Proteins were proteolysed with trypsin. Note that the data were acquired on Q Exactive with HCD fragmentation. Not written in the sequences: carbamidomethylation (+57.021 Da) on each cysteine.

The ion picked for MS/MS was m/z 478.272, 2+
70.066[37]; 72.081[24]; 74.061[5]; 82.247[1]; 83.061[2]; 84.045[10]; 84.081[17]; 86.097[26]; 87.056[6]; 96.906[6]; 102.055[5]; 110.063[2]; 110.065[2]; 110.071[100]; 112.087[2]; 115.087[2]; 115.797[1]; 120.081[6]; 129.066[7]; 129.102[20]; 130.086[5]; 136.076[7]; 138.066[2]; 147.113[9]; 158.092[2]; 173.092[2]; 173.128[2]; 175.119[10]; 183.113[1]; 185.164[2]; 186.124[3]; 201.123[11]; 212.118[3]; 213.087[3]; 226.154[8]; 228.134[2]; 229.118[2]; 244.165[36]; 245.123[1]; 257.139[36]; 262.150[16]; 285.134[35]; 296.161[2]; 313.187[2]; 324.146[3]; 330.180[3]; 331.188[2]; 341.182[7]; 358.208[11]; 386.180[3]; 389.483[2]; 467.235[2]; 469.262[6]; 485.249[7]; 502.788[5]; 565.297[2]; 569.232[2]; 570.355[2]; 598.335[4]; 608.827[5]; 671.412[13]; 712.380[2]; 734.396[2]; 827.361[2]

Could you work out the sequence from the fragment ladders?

Converting the precursor at m/z 478.272 (2+) to neutral mass gives 954.529 Da.

y-ion ladder, read starting at the C-terminus, from H2O plus a proton (19.018):
y1 147.113: +128.095 = K
y2 244.165: +97.052 = P
y3 358.208: +114.043 = N
y5 570.355: +212.147 = a gap (could be L/I + V, in either order)
y6 671.412: +101.057 = T
Interval from the last y ion to the full peptide (MH+): 284.12 = a gap (could be F + H, in either order)

b series, read from the N-terminus, beginning at a proton (1.007):
b2 285.134: +284.127 = a gap (could be F + H, in either order)
b3 386.180: +101.046 = T
b4 485.249: +99.069 = V
b5 598.335: +113.086 = L/I
b6 712.380: +114.045 = N
MH+ less water exceeds the last b ion by 225.15, corresponding to a gap (could be K + P, in either order)

That gives [gap 284.127]TVLNPK; these steps do not settle the rest. L = Leu or Ile.

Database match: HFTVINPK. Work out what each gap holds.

- HF: calculated 284.127, observed 284.127
Calculated mass 954.529 Da; observed 954.529 Da.

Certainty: high, 99%
Peaks accounted for: 70.07 -> P immonium; 72.08 -> V immonium; 74.06 -> T immonium; 84.08 -> K-NH3 immonium; 86.10 -> L/I immonium; 87.06 -> N immonium; 110.07 -> H immonium; 120.08 -> F immonium; 129.10 -> y1-H2O; 130.09 -> y1-NH3; 147.11 -> y1; 173.13 -> internal-TV-CO; 183.11 -> internal-TV-H2O; 201.12 -> internal-TV; 226.15 -> y2-H2O; 228.13 -> internal-IN; 244.17 -> y2; 257.14 -> a2; 285.13 -> b2; 341.18 -> y3-NH3; 358.21 -> y3; 386.18 -> b3; 467.24 -> b4-H2O; 469.26 -> parent-H2O++; 485.25 -> b4; 570.36 -> y5; 598.34 -> b5; 671.41 -> y6; 712.38 -> b6